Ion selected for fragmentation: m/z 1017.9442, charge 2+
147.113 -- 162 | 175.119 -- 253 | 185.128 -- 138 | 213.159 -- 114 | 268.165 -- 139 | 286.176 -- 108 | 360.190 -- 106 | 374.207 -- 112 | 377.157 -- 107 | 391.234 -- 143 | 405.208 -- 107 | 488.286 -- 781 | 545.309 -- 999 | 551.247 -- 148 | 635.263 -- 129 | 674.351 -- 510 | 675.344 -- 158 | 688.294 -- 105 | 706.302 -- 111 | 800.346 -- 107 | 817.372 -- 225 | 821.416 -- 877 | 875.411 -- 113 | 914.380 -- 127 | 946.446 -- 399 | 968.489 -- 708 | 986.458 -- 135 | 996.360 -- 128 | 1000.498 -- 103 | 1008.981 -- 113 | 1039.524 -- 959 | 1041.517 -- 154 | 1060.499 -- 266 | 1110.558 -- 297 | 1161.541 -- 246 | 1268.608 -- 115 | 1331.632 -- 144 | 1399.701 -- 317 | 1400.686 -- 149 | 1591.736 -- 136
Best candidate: LATGSDDNC[+47.9847]AAFFEGPPFK
Chance of being right: 0.85
Also possible: another sequence or form - 0.15
Modified residues: trioxidation on C9 | Observed mass: 2033.874 Da
Labelled peaks: 147.113 y(1); 391.234 y(3); 488.286 y(4); 545.309 y(5); 674.351 y(6); 821.416 y(7); 968.489 y(8); 1039.524 y(9); 1110.558 y(10); 688.294 y(12)^2; 185.128 b(2); 286.176 b(3); 996.360 b(10); 374.207 y(3)-NH3; 268.165 b(3)-H2O

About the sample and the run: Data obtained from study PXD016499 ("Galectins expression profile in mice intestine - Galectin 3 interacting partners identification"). The origin of the sample is Mus musculus. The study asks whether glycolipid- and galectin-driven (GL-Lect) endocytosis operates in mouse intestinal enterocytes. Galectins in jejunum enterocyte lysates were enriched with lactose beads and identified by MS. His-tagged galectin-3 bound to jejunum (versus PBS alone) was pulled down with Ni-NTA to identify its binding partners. Conditions of this sample: strain: C57BL/6; material: jejunum enterocytes. The peptides result from digestion with trypsin. The experiment used HCD for fragmentation.